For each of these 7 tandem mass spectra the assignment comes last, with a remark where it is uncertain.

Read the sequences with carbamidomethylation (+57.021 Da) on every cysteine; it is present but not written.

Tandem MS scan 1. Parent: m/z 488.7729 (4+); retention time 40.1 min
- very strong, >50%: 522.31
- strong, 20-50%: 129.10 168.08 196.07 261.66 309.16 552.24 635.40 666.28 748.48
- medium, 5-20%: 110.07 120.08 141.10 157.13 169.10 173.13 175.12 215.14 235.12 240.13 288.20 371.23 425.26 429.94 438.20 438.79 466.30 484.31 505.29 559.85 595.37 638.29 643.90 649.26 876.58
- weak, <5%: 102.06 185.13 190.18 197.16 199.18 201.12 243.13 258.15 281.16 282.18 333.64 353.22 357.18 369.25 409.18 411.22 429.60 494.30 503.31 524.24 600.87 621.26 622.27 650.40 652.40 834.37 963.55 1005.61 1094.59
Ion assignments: nothing assigned
Sequence: unknown
Neutral mass: 1951.062 Da

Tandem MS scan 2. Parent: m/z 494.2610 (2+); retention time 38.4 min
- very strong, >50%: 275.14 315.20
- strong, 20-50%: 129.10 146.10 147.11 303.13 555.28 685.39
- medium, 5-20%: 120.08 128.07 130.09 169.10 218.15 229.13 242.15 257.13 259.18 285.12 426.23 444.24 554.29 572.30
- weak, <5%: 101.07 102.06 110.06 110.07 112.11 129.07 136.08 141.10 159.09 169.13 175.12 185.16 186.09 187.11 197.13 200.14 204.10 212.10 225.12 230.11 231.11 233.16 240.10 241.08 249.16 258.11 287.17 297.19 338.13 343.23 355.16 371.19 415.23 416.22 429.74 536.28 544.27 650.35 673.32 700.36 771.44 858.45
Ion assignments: 147.11 (y1+ +K); 218.15 (y2+ +A); 315.20 (y3+ +P); 444.24 (y4+ +E); 572.30 (y5+ +Q); 685.39 (y6+ +I); 303.13 (b2+ +[Delta:H(2)C(2)]-EF); 416.22 (b3+ +I); 544.27 (b4+ +Q); 673.32 (b5+ +E); 129.10 (y1-H2O+); 130.09 (y1-NH3+); 200.14 (y2-H2O+); 297.19 (y3-H2O+); 426.23 (y4-H2O+); 554.29 (y5-H2O+); 555.28 (y5-NH3+); 285.12 (b2-H2O+); 128.07 (a1+); 275.14 (a2+); 141.10 (internal PA-CO); 169.10 (internal PA); 230.11 (internal QE-CO); 240.10 (internal QE-H2O); 242.15 (internal IQ); 258.11 (internal QE); 355.16 (internal QEP); 371.19 (internal IQE); 101.07 (imm Q); 102.06 (imm E); 120.08 (imm F)
Sequence: [Delta:H(2)C(2)]-EFIQEPAK
Posterior probability: 85%
Modified residues: an acetaldehyde adduct on the N-terminus | Monoisotopic mass: 986.5073 Da | Taxon: Homo sapiens | Neutral mass: 986.507 Da

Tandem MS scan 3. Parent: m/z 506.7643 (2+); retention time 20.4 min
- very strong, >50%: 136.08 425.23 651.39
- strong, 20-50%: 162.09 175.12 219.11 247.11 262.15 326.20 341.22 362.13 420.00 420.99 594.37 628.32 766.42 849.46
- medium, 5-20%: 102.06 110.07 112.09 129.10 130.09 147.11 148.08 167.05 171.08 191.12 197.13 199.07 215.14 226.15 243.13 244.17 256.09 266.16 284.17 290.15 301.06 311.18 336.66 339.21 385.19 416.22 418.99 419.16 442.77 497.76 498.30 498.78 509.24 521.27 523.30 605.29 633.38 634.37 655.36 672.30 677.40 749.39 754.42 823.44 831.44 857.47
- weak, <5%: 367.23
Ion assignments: nothing assigned
Sequence: no confident match
Neutral mass: 1011.514 Da

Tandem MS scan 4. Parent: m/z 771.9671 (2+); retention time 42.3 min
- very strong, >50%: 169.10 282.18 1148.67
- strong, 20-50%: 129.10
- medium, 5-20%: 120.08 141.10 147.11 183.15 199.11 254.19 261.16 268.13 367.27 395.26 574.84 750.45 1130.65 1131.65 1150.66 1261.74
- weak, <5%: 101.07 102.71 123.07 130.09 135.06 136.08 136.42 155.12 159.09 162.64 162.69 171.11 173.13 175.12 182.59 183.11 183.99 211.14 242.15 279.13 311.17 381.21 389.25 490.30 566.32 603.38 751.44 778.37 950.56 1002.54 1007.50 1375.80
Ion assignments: 147.11 (y1+ +K); 389.25 (y3+ +NK); 490.30 (y4+ +T); 603.38 (y5+ +L); 750.45 (y6+ +F); 950.56 (y8+ +SI); 1148.67 (y10+ +PT); 574.84 (y10++); 1261.74 (y11+ +L); 169.10 (b2+ +[Delta:H(2)C(2)]-AA); 282.18 (b3+ +I); 395.26 (b4+ +L); 129.10 (y1-H2O+); 130.09 (y1-NH3+); 1130.65 (y10-H2O+); 1131.65 (y10-NH3+); 566.32 (y10-NH3++); 141.10 (a2+); 254.19 (a3+); 367.27 (a4+); 171.11 (internal PT-CO); 183.15 (internal LP-CO); 199.11 (internal PT); 211.14 (internal LP); 261.16 (internal IF); 120.08 (imm F)
Sequence: [Delta:H(2)C(2)]-AAILPTSIFLTNKK
Posterior probability: 85%
Modified residues: an acetaldehyde adduct on the N-terminus | Monoisotopic mass: 1541.9181 Da | Taxon: Homo sapiens | Neutral mass: 1541.920 Da

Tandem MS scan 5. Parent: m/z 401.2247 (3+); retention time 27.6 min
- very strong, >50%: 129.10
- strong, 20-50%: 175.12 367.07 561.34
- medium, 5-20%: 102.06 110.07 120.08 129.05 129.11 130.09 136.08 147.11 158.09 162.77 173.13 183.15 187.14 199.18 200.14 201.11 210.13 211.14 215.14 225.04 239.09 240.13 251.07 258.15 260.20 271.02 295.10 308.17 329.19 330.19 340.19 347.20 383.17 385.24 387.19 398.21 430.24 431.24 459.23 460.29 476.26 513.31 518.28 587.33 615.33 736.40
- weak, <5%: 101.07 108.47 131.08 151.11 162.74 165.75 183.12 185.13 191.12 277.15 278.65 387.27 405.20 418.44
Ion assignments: 147.11 (y1+ +K); 405.20 (y3+ +EE); 518.28 (y4+ +L); 615.33 (y5+ +P); 308.17 (y5++); 183.12 (b1+ +[Delta:H(2)C(2)]-R); 330.19 (b2+ +F); 459.23 (b3+ +E); 587.33 (b4+ +K); 129.10 (y1-H2O+); 130.09 (y1-NH3+); 258.15 (y2-H2O+); 387.19 (y3-H2O+); 431.24 (a3+); 340.19 (internal PLE); 102.06 (imm E); 120.08 (imm F); 129.11 (imm R)
Sequence: [Delta:H(2)C(2)]-RFEKPLEEK
Posterior probability: 85%
Modified residues: an acetaldehyde adduct on the N-terminus | Monoisotopic mass: 1200.6503 Da | Taxon: Homo sapiens | Neutral mass: 1200.652 Da

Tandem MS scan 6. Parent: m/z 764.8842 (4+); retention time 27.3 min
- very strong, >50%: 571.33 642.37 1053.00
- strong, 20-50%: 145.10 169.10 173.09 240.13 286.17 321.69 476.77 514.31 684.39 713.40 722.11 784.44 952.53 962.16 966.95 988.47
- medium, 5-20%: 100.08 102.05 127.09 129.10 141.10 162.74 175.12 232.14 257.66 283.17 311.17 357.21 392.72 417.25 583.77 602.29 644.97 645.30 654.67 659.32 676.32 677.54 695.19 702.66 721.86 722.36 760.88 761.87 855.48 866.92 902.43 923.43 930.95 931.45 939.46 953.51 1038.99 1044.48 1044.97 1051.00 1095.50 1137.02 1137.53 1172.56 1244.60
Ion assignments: 175.12 (y1+ +R); 232.14 (y2+ +G); 417.25 (y4+ +GK); 514.31 (y5+ +P); 257.66 (y5++); 571.33 (y6+ +G); 286.17 (y6++); 642.37 (y7+ +A); 321.69 (y7++); 713.40 (y8+ +A); 357.21 (y8++); 784.44 (y9+ +A); 392.72 (y9++); 855.48 (y10+ +A); 952.53 (y11+ +P); 476.77 (y11++); 654.67 (y20+++); 721.86 (y29++++); 173.09 (b2+ +AT); 1095.50 (b11+); 583.77 (b12++ +A); 761.87 (b15++ +AER); 866.92 (b17++ +PL); 988.47 (b19++ +QD); 659.32 (b19+++); 1053.00 (b20++ +E); 1172.56 (b23++ +PAA); 1044.48 (b20-NH3++); 145.10 (a2+); 141.10 (internal PA-CO); 169.10 (internal PA); 240.13 (internal PAA); 283.17 (internal PGK); 311.17 (internal PAAA); 102.05 (imm E)
Sequence: ATPARPGEAEDAAERPLQDEPAAAAGPGKGR
Posterior probability: 99%
Modified residues: none | Molecular formula: C127H206N42O46 | Monoisotopic mass: 3055.5071 Da | Taxon: Homo sapiens | Neutral mass: 3055.508 Da

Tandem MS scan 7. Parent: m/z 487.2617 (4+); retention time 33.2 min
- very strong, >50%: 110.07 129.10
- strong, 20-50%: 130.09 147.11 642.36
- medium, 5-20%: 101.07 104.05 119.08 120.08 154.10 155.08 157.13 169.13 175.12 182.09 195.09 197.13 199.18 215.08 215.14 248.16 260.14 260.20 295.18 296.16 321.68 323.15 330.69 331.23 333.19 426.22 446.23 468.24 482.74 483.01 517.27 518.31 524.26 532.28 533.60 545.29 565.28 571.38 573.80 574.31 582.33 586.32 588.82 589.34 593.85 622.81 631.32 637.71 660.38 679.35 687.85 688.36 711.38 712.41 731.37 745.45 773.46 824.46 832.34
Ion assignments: 147.11 (y1+ +K); 260.20 (y2+ +L); 331.23 (y3+ +A); 582.33 (y5+ +NH); 711.38 (y6+ +E); 824.46 (y7+ +L); 545.29 (y9++ +HQ); 573.80 (y10++ +G); 631.32 (y11++ +N[Deamidated]); 687.85 (y12++ +L); 129.10 (y1-H2O+); 130.09 (y1-NH3+); 468.24 (y8-NH3++); 622.81 (y11-NH3++); 679.35 (y12-NH3++); 182.09 (b2-H2O+); 295.18 (b3-H2O+); 296.16 (b3-NH3+); 426.22 (b4-H2O+); 731.37 (b13-NH3++); 101.07 (a1+); 483.01 (prec-NH3++++); 323.15 (internal GHQ); 104.05 (imm M); 110.07 (imm H); 688.36 (y12++ iso1)
Sequence: QAIMKLN[Deamidated]GHQLENHALK
Posterior probability: 98%
Modified residues: deamidation on N7 | Molecular formula: C84H140N26O25S | Monoisotopic mass: 1945.0204 Da | Taxon: Homo sapiens | Neutral mass: 1945.018 Da

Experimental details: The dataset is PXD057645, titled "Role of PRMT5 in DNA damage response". The sample was obtained from Homo sapiens. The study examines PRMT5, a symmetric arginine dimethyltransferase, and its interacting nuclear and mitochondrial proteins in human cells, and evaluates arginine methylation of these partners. Enzyme: trypsin. Note that the data were acquired on Orbitrap Exploris 240 with HCD fragmentation.